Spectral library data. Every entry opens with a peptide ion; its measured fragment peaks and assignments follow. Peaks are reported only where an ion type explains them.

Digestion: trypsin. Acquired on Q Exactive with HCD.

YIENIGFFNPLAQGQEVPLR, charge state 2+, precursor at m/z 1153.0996
120.081 [0.22] [imm(F)]
136.076 [0.49] [imm(Y)]
175.119 [0.29] [y1]
183.149 [0.05] [int(PL-CO)]
200.139 [0.10] [int(NI-CO)]
211.144 [0.06] [int(PL)]
216.097 [0.09] [int(EN-CO)]
226.083 [0.10] [int(EN-H2O)]
228.134 [0.11] [int(NI)]
243.133 [0.06] [int(IE)]
244.092 [0.23] [int(EN)]
249.159 [0.59] [a2]
277.154 [0.37] [b2]
285.156 [0.05] [int(NIG)]
297.119 [0.04] [int(GQE-H2O)]
315.132 [0.04] [int(GQE)]
339.167 [0.08] [int(IEN-H2O)]
352.162 [0.07] [int(GFF)]
357.177 [0.25] [int(IEN)]
367.241 [0.05] [y3-H2O]
368.229 [0.09] [y3-NH3]
385.255 [1.00] [y3]
406.198 [0.19] [b3]
470.262 [0.05] [int(IENI)]
484.324 [0.28] [y4]
503.213 [0.08] [b4-NH3]
520.240 [0.27] [b4]
613.363 [0.08] [y5]
616.297 [0.08] [b5-NH3]
633.319 [0.18] [b5]
673.312 [0.07] [b6-NH3]
741.414 [0.08] [y6]
798.444 [0.33] [y7]
820.373 [0.07] [b7-NH3]
926.499 [0.20] [y8]
997.546 [0.20] [y9]
1207.673 [0.52] [y11]
1321.730 [0.23] [y12]
1468.768 [0.10] [y13]
Posterior probability: 99%

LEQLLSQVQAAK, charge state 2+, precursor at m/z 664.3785
101.071 [1.00] [imm(Q)]
102.055 [0.14] [imm(E)]
129.102 [0.28] [y1-H2O]
130.086 [0.20] [y1-NH3]
147.113 [0.29] [y1]
215.137 [0.89] [a2]
218.149 [0.27] [y2]
243.132 [0.79] [b2]
289.184 [0.29] [y3]
353.180 [0.32] [b3-H2O]
371.190 [1.00] [b3]
400.218 [0.21] [y4-NH3]
417.244 [0.32] [y4]
484.271 [0.21] [b4]
516.310 [0.37] [y5]
534.311 [0.23] [y10-H2O(2+)]
627.344 [0.13] [y6-NH3]
644.362 [0.19] [y6]
731.395 [0.98] [y7]
844.483 [0.85] [y8]
957.561 [0.36] [y9]
1068.591 [0.16] [y10-NH3]
1085.617 [0.19] [y10]
Posterior probability: 99%

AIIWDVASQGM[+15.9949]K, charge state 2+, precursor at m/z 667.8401
101.071 [0.04] [imm(Q)]
129.102 [0.16] [y1-H2O]
130.085 [0.15] [y1-NH3]
147.112 [0.15] [y1]
157.133 [0.82] [a2]
159.091 [0.37] [imm(W)]
171.113 [0.06] [int(VA)]
185.128 [1.00] [b2]
272.176 [0.17] [int(IW-CO)]
277.119 [0.10] [y2-NH3]
287.169 [0.08] [y3-CH4SO]
294.145 [0.08] [y2]
298.212 [0.16] [b3]
300.170 [0.11] [int(IW)]
302.114 [0.12] [int(WD)]
351.169 [0.16] [y3]
415.193 [0.15] [int(IWD)]
502.262 [0.19] [y5-CH4SO]
566.259 [0.16] [y5]
573.298 [0.19] [y6-CH4SO]
637.296 [0.25] [y6]
672.364 [0.18] [y7-CH4SO]
736.362 [0.19] [y7]
787.392 [0.27] [y8-CH4SO]
851.389 [0.27] [y8]
973.463 [0.25] [y9-CH4SO]
1037.465 [0.13] [y9]
Posterior probability: 99%

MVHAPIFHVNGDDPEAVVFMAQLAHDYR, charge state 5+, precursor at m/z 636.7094
101.071 [0.08] [imm(Q)]
102.055 [0.15] [imm(E)]
104.053 [0.07] [imm(M)]
110.071 [0.48] [imm(H)]
120.081 [0.57] [imm(F)]
136.076 [0.10] [imm(Y)]
143.118 [0.14] [int(AV-CO)]
171.113 [0.12] [int(AV)]
171.149 [0.16] [int(VV-CO)]
175.118 [0.18] [y1]
181.108 [0.12] [int(HA-CO)]
199.109 [0.06] [int(PE-CO)]
199.144 [0.08] [int(VV)]
200.102 [0.13] [int(AQ)]
203.118 [0.32] [a2]
209.103 [0.27] [int(HA)]
219.148 [0.28] [int(VF-CO)]
227.102 [0.22] [int(PE)]
247.143 [0.19] [int(VF)]
251.121 [0.21] [int(FM-CO)]
279.116 [0.15] [int(FM)]
298.139 [0.21] [int(PEA)]
331.143 [0.08] [int(MAQ)]
338.181 [1.00] [y2]
368.174 [0.44] [b3]
439.210 [0.27] [b4]
451.730 [0.06] [y7(2+)]
453.203 [0.09] [y3]
478.212 [0.06] [int(FMAQ)]
487.245 [0.23] [y8(2+)]
552.765 [0.23] [y9(2+)]
590.267 [0.17] [y4]
626.298 [0.35] [y10(2+)]
661.303 [0.34] [y5]
675.833 [0.15] [y11(2+)]
717.332 [0.41] [b13(2+)]
717.834 [0.49] [b13(2+) M+1]
765.860 [0.11] [b14(2+)]
774.385 [0.27] [y6]
816.888 [0.07] [y14-NH3(2+)]
830.377 [0.24] [b15(2+)]
830.879 [0.28] [b15(2+) M+1]
865.898 [0.16] [b16(2+)]
885.426 [0.06] [y7-NH3]
902.444 [0.14] [y7]
973.479 [0.22] [y8]
1433.656 [0.05] [b13]
1434.654 [0.06] [b13 M+1]
Posterior probability: 99%